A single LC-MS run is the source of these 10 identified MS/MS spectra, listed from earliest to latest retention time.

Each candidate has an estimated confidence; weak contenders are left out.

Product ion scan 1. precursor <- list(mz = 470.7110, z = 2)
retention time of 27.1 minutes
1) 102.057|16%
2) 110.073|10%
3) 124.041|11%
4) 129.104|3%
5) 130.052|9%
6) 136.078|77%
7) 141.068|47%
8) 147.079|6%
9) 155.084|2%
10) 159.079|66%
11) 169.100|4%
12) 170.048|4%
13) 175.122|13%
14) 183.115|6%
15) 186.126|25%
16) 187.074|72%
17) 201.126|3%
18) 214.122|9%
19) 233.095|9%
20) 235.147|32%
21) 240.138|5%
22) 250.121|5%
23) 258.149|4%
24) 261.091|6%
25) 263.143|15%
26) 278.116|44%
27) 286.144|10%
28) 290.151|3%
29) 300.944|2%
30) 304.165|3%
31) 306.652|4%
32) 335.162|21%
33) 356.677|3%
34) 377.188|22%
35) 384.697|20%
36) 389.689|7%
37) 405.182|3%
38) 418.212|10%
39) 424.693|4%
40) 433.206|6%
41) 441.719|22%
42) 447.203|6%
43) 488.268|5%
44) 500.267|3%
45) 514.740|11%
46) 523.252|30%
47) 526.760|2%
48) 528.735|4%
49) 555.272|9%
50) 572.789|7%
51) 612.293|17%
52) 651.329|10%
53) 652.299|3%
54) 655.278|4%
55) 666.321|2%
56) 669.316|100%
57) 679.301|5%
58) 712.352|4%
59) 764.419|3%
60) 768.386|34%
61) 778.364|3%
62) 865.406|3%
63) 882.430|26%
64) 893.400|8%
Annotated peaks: immonium Y at 136.078, b2 at 187.074, a2 at 159.079, a1 at 102.057, y1 at 175.122, b3 at 286.144, y5 at 655.278, a3 at 258.149, y2 at 290.151, y3 at 405.182
Leading candidate: EGVSYDDR, high, 85%
Formula: C38H57N11O17 | Share of listed intensity explained: 28% | Bond coverage: 5 of 7 | From protein: Endolytic murein transglycosylase (mltG, A0A7Z8CXL3)

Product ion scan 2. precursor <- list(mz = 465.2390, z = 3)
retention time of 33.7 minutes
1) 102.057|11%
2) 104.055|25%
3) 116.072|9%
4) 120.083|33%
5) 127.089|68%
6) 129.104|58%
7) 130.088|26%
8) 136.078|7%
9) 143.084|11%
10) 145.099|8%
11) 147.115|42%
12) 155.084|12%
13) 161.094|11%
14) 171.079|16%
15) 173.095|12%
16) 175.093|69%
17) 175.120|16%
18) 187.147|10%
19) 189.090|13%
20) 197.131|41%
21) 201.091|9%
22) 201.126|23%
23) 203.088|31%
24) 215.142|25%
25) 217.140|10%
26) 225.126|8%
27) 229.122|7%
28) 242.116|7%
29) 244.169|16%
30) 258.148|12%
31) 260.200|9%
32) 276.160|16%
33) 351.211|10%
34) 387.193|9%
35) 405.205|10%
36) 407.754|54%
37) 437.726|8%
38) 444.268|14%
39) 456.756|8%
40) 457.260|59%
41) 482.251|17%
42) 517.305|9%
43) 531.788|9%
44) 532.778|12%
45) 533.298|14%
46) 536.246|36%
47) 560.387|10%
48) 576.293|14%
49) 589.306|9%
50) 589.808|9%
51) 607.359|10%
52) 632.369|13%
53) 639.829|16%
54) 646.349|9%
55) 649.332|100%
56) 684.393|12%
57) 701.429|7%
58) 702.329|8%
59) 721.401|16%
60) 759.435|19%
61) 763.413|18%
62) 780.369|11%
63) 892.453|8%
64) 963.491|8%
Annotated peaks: y1-H2O at 129.104, y1 at 147.115, y1-NH3 at 130.088, a2 at 215.142, immonium M at 104.055, y6 at 763.413, y8²⁺ at 482.251, y2 at 276.160, y4 at 533.298, y10²⁺ at 576.293, y5 at 632.369, y2-H2O at 258.148, y9²⁺ at 532.778, a1 at 102.057, int EKE at 387.193, y7 at 892.453, b2-H2O at 225.126, y8 at 963.491, y7-H2O²⁺ at 437.726
Leading candidate: ELSTAEMVEKEK, high, 90%; or ELSTAEMVKEEK, very low, 5%
The order of two neighbouring residues is in doubt.
Formula: C58H100N14O23S | Share of listed intensity explained: 28% | Bond coverage: 9 of 11 | From protein: Large ribosomal subunit protein uL29 (rpmC, A0A2R7ZTN3)

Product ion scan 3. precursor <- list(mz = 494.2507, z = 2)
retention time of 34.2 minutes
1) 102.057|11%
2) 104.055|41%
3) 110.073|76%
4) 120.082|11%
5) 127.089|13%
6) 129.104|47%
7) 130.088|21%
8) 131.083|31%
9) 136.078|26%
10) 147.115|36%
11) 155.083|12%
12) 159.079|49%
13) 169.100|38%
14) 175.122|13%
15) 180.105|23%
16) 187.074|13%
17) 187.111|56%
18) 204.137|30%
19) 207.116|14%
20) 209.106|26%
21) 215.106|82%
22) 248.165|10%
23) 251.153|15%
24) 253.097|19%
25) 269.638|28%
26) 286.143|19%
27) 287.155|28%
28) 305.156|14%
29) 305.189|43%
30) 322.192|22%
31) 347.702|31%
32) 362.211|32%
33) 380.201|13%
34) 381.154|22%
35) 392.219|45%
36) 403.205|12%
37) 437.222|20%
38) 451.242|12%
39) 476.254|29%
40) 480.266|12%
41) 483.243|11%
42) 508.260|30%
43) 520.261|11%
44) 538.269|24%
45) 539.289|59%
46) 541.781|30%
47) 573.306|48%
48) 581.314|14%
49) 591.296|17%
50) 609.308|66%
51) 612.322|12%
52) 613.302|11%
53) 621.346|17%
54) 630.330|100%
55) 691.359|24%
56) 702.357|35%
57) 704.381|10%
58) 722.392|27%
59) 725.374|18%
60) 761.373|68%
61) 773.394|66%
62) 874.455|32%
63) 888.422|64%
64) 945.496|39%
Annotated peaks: b2 at 215.106, y7 at 773.394, y8 at 888.422, y5 at 539.289, a2 at 187.111, y1-H2O at 129.104, y4 at 392.219, y3 at 305.189, y1 at 147.115, y6 at 702.357, immonium Y at 136.078, y1-NH3 at 130.088, b3 at 286.143, immonium F at 120.082, y2 at 248.165
Leading candidate: VDAYFSGTK, very high, 99%
Formula: C45H66N10O15 | Share of listed intensity explained: 32% | Bond coverage: 8 of 8

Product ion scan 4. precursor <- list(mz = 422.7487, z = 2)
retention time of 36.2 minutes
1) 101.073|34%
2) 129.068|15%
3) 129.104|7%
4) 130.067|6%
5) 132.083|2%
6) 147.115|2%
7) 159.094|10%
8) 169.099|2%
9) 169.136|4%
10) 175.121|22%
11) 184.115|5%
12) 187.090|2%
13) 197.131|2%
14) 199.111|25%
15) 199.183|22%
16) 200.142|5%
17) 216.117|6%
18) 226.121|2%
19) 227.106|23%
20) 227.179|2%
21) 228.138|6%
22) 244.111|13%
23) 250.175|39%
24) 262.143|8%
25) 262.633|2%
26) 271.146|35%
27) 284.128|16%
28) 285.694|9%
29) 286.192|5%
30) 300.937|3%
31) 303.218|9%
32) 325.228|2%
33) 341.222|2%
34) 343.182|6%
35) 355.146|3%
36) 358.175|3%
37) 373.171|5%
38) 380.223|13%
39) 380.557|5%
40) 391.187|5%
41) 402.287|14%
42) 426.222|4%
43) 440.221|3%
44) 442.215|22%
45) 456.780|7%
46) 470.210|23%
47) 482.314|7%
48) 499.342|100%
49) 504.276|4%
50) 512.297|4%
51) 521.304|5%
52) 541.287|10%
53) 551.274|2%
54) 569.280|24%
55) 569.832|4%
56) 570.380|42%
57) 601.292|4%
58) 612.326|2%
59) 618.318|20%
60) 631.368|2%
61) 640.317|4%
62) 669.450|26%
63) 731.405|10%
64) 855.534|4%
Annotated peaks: a2 at 199.183, y5 at 618.318, y6 at 731.405, y2 at 262.143, y1-H2O at 129.104, y3 at 391.187, y4 at 504.276, y5-NH3 at 601.292, b2 at 227.179, b3 at 341.222, y1 at 147.115
Leading candidate: IINLEDK, high, 90%
Formula: C37H65N9O13 | Share of listed intensity explained: 12% | Bond coverage: 6 of 6 | From protein: Glycosyltransferase family 2 protein (CKN69_00245, A0A2R7ZXP6)
Further peaks fit a co-eluting peptide: GAPEGWVAPVKR, charge 3, m/z 422.91; its peaks: b2 at 129.068, y1 at 175.121, b3 at 226.121, y2 at 303.218, y3 at 402.287, y4 at 499.342, y5 at 570.380, y6 at 669.450, y7 at 855.534

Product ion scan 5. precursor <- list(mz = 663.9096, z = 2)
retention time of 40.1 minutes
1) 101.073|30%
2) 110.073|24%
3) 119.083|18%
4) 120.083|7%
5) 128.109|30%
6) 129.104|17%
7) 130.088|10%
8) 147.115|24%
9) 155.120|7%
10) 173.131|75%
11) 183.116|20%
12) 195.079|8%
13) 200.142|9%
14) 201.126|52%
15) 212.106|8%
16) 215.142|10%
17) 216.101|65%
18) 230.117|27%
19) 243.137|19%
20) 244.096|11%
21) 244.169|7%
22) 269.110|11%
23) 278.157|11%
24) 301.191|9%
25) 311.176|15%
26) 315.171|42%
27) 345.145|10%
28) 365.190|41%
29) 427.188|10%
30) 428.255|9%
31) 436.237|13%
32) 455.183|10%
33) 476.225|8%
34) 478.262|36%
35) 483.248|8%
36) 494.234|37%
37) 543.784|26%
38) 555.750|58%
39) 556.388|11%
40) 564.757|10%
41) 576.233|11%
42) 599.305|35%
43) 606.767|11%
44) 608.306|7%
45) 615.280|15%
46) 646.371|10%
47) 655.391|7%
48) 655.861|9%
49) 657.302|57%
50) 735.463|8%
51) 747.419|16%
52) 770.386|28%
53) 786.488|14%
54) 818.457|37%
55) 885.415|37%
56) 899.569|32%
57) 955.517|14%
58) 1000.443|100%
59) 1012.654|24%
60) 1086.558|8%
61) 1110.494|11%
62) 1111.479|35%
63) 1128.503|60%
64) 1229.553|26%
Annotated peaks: b2 at 216.101, b3 at 315.171, y8 at 899.569, y1 at 147.115, y9 at 1012.654, y1-H2O at 129.104, y7 at 786.488, y5 at 556.388, y1-NH3 at 130.088, b4 at 428.255
Leading candidate: TNVIIETPALKK, high, 90%
Formula: C60H107N15O18 | Share of listed intensity explained: 17% | Bond coverage: 6 of 11
Further peaks fit a co-eluting peptide: VTQDDLYESMK, charge 2, m/z 664.81; its peaks: b2 at 201.126, y2 at 278.157, y3 at 365.190, y4 at 494.234, y5 at 657.302, y6 at 770.386, y7 at 885.415, y8 at 1000.443, y9 at 1128.503, y10 at 1229.553

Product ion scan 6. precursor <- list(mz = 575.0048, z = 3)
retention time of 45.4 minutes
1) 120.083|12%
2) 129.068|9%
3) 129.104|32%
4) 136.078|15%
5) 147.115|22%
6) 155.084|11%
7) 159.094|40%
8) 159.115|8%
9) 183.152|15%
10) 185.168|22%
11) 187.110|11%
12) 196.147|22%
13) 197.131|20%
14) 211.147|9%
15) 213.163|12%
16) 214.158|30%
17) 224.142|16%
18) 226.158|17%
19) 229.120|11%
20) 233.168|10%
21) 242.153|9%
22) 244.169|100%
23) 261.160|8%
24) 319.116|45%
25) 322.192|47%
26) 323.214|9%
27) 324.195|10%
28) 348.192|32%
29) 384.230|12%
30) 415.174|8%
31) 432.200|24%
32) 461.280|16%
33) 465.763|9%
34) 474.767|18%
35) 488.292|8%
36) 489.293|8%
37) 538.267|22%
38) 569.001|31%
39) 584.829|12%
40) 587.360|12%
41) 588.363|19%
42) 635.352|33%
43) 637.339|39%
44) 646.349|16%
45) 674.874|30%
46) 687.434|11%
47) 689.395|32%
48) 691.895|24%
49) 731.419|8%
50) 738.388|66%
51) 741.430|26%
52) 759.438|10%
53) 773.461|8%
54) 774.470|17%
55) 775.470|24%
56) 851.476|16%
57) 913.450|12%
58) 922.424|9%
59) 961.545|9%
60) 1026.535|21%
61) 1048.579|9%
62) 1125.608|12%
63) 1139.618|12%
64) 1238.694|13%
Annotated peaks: y2 at 244.169, y11²⁺ at 635.352, y1-H2O at 129.104, precursor-H2O³⁺ at 569.001, a2 at 214.158, b12-H2O²⁺ at 674.874, y13²⁺ at 741.430, y12²⁺ at 691.895, y1 at 147.115, y2-H2O at 226.158, b2-H2O at 224.142, y10²⁺ at 584.829, b3-NH3 at 324.195, b2 at 242.153, b3-H2O at 323.214, b13-H2O²⁺ at 731.419
Leading candidate: QIVLTSDRLPNEIPK, high, 90%
Formula: C76H131N21O24 | Share of listed intensity explained: 33% | Bond coverage: 6 of 14
Further peaks fit a co-eluting peptide: SGGPLTVTDFR, charge 2, m/z 575.31; its peaks: y2 at 322.192, y4 at 538.267, y5 at 637.339, y6 at 738.388, y7 at 851.476

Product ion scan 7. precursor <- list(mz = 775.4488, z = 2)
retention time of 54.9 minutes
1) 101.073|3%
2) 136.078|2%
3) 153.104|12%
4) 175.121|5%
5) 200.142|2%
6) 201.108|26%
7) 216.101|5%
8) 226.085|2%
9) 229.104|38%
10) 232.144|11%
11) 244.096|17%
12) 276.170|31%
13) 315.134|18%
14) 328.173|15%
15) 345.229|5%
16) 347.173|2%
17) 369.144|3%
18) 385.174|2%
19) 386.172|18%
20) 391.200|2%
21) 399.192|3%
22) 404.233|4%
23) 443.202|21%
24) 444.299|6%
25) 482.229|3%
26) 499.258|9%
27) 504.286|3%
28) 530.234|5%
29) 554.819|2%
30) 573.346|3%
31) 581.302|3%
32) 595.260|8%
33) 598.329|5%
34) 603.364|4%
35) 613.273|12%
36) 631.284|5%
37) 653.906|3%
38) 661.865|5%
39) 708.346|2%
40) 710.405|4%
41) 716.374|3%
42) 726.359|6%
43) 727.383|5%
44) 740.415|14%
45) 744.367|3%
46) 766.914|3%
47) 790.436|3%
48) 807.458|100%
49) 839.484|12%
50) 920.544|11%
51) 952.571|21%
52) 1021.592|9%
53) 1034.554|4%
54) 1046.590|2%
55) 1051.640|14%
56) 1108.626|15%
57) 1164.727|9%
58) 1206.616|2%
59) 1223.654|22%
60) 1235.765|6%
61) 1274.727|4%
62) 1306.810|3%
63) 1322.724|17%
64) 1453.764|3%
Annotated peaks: y2 at 276.170, y8 at 952.571, b3 at 315.134, b4 at 386.172, b2 at 244.096, y6 at 740.415, y9 at 1051.640, y7 at 839.484, y10 at 1164.727, b5 at 499.258, y11 at 1235.765, b6 at 598.329, y1 at 175.121, a2 at 216.101, b12 at 1274.727, y12 at 1306.810, b5-NH3 at 482.229, y4 at 504.286, y12²⁺ at 653.906, b4-NH3 at 369.144, b6-NH3 at 581.302, b2-H2O at 226.085, y3 at 391.200
Leading candidate: NEAALVLVHVIDTR, very high, 99%
Formula: C68H116N20O21 | Share of listed intensity explained: 33% | Bond coverage: 11 of 13

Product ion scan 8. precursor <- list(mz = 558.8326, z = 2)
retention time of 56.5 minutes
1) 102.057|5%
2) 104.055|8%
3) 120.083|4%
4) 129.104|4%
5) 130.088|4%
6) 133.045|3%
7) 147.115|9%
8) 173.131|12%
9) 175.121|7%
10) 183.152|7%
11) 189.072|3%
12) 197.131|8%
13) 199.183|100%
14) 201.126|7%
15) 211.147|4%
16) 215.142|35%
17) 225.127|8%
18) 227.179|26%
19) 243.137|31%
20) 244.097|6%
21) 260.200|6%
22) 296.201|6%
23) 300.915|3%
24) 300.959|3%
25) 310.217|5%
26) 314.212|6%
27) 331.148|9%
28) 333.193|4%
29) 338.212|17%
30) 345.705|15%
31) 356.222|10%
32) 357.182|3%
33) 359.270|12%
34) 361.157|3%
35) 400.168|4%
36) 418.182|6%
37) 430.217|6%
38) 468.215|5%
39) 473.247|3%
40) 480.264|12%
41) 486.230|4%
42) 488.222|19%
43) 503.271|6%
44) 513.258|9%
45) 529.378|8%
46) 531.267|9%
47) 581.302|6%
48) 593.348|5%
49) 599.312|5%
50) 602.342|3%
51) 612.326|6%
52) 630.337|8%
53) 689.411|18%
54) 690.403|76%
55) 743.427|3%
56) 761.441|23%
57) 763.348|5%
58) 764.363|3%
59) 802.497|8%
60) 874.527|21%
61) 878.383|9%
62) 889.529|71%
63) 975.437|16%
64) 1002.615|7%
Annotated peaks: y6 at 690.403, a2 at 215.142, b2 at 243.137, y7 at 761.441, y8 at 874.527, b3-H2O at 338.212, y6²⁺ at 345.705, y4 at 480.264, b3 at 356.222, b2-H2O at 225.127, y1 at 175.121, a1 at 102.057, y5 at 593.348, immonium F at 120.083, y3 at 333.193, y7-H2O at 743.427
Leading candidate: ELLAPIFGTR, very high, 99%
Formula: C52H85N13O14 | Share of listed intensity explained: 36% | Bond coverage: 7 of 9
Further peaks fit a co-eluting peptide: IISLC(+57.02)GIVIK, charge 2, m/z 558.36; its peaks: y1 at 147.115, b2 at 227.179, y2 at 260.200, b3 at 314.212, y3 at 359.270, y5 at 529.378, y6 at 689.411, y7 at 802.497, y8 at 889.529, y9 at 1002.615

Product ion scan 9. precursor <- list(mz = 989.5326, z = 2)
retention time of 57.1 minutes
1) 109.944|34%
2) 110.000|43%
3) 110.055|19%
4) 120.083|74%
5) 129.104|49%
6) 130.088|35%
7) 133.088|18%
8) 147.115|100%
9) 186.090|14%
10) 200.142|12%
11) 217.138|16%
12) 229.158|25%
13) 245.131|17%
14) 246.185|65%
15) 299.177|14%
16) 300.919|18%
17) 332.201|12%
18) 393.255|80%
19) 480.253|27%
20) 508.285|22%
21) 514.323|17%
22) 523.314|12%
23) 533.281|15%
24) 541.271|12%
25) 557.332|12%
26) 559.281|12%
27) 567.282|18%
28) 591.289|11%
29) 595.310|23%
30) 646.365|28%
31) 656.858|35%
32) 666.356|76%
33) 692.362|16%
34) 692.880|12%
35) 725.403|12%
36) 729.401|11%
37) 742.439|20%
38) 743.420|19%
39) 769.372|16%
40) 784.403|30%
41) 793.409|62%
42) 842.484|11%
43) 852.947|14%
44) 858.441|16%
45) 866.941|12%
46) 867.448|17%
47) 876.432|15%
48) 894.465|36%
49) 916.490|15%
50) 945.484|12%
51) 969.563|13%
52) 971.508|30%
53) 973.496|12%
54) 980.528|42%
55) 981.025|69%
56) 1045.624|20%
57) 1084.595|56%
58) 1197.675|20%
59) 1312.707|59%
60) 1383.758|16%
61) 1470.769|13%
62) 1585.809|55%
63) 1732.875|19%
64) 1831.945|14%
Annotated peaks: y1 at 147.115, y3 at 393.255, y6 at 666.356, immonium F at 120.083, precursor-NH3²⁺ at 981.025, y2 at 246.185, b14²⁺ at 793.409, b11 at 1312.707, b9 at 1084.595, b14 at 1585.809, y1-H2O at 129.104, precursor-H2O²⁺ at 980.528, y8 at 894.465, y1-NH3 at 130.088, b11²⁺ at 656.858, b14-H2O²⁺ at 784.403, y2-NH3 at 229.158, y5 at 595.310, y4 at 508.285, b10 at 1197.675, b6 at 742.439, b15 at 1732.875, b15²⁺ iso1 at 867.448, b2 at 245.131, b4 at 514.323, b15-NH3²⁺ at 858.441, a2 at 217.138, b12 at 1383.758, b16²⁺ at 916.490, b16 at 1831.945, b13 at 1470.769, b8 at 969.563, b15²⁺ at 866.941, b6-NH3 at 725.403
Leading candidate: FPIRVELNDLDASDFVK, very high, 99%
Formula: C90H140N22O28 | Share of listed intensity explained: 70% | Bond coverage: 12 of 16 | From protein: ATP-dependent protease ATPase subunit HslU (hslU, A0AAW8RD43)

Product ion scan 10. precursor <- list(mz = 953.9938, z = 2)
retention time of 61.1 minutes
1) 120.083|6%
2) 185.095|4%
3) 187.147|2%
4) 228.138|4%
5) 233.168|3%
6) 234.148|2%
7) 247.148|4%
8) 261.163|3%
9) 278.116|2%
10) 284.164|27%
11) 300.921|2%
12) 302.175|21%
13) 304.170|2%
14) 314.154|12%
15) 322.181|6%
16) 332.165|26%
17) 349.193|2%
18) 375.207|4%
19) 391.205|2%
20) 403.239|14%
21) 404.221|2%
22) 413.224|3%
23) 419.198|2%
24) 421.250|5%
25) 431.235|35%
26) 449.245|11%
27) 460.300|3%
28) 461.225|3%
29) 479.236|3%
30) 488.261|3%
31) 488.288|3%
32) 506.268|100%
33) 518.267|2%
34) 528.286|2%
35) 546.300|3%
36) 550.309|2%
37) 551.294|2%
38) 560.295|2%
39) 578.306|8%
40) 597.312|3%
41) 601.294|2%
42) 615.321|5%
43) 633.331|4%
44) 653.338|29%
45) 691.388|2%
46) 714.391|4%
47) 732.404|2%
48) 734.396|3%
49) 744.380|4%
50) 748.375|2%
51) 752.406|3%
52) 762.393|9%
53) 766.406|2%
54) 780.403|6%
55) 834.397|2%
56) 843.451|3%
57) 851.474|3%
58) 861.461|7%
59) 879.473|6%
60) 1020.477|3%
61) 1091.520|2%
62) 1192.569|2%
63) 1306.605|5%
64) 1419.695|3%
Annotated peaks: immonium F at 120.083, y11 at 1306.605, b4 at 375.207, b3 at 228.138, y8 at 1020.477, a5 at 460.300, y12 at 1419.695, b5 at 488.288, y9 at 1091.520, y10 at 1192.569, y7 at 834.397, y2 at 234.148
Leading candidate: GGIFLLNTAWDDEQLSK, high, 90%
Formula: C86H131N21O28 | Share of listed intensity explained: 8% | Bond coverage: 9 of 16 | From protein: Pyruvate:ferredoxin (Flavodoxin) oxidoreductase (nifJ, A0AAW8R9F2)

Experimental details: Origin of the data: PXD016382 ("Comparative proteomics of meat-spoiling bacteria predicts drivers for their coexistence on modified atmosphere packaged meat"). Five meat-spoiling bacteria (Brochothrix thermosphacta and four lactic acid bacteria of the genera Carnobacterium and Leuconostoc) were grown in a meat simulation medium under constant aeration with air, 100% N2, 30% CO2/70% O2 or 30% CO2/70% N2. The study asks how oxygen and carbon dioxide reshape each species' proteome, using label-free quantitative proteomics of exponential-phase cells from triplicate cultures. Sample details: material: bacterial cells; medium: meat simulation medium; time: exponential growth phase. Digestion protease: trypsin. Instrument: Q Exactive HF-X; fragmentation: HCD.